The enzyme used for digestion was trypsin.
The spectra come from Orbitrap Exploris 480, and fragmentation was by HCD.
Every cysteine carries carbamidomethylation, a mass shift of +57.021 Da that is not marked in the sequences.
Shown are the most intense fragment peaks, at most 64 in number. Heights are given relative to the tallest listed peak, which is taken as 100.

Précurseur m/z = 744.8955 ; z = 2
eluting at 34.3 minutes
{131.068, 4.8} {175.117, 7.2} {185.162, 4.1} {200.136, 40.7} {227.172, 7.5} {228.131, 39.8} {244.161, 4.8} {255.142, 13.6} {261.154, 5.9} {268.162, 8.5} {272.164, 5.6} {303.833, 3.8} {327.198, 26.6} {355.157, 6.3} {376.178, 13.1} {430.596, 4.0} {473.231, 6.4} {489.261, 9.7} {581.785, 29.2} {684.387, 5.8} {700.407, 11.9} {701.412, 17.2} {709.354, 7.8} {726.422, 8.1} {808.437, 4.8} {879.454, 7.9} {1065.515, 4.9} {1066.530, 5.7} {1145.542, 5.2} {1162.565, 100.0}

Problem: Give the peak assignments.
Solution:
175.117 y1
200.136 a2
228.131 b2
327.198 b3
355.157 PGEA internal
581.785 y10^2+
709.354 y5
879.454 y7
1065.515 y9
1145.542 y10-17
1162.565 y10

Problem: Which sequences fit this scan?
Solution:
1) NLVPGEAVYNEKR: very strong